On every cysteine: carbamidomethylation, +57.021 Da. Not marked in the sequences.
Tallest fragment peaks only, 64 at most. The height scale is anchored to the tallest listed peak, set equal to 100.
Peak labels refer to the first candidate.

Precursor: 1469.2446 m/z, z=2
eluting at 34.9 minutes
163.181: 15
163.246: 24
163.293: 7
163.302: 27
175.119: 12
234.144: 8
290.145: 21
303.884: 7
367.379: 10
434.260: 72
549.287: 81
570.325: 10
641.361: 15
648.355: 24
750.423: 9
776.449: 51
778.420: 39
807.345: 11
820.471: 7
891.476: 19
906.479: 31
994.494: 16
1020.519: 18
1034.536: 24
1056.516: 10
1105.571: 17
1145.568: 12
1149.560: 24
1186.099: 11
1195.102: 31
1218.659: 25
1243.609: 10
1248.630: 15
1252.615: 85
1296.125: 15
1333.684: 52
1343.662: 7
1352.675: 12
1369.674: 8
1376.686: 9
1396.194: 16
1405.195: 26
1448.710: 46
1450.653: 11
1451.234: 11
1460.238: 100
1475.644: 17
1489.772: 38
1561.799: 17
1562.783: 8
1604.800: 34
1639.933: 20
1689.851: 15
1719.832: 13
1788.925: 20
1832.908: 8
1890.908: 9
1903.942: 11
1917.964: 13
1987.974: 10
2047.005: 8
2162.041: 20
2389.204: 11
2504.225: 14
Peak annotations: 234.144: y2, 434.260: y4, 549.287: y5, 648.355: y6, 776.449: y7, 891.476: y8, 1020.519: y9, 1149.560: y10, 1248.630: y11, 1376.686: y12, 1489.772: y13, 1604.800: y14, 1719.832: y15, 1832.908: y16, 1903.942: y17, 1369.674: y24 2+, 1405.195: y25 2+, 570.325: b5, 641.361: b6, 778.420: b7, 906.479: b8, 1034.536: b9, 1105.571: b10, 1218.659: b11, 1333.684: b12, 1448.710: b13, 1561.799: b14, 1689.851: b15, 1788.925: b16, 1917.964: b17, 2047.005: b18, 2162.041: b19, 1145.568: b20 2+, 2389.204: b21, 1195.102: b21 2+, 2504.225: b22, 1252.615: b22 2+, 1296.125: b23 2+, 1352.675: b24 2+, 1396.194: b25 2+, 1186.099: b21-H2O 2+, 1243.609: b22-H2O 2+, 1343.662: b24-H2O 2+, 750.423: a7, 1460.238: parent-H2O 2+
Proposed sequence: KALQEAHQQALDDLQVEEDKVN[Deamidated]SLSK (0.99)
Modified residues: deamidation on N22
Calculated mass: 2936.4727 Da
Mass error: +0.7 ppm
Intensity explained: 82%
Bond coverage: 23 of 25
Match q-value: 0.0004
Protein match: Myosin-6 (MYH6, P13533)
Location: 999-1024
Precursor neutral mass: 2936.475 Da
Order not shown by the fragments: L3-E5

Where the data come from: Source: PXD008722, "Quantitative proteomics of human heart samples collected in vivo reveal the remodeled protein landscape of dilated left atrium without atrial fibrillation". Sample species: Homo sapiens. The sample: material: right atrium biopsy; clinical group: mitral valve regurgitation; fraction: 8. Protease: trypsin. Instrument: Q Exactive; fragmentation: HCD.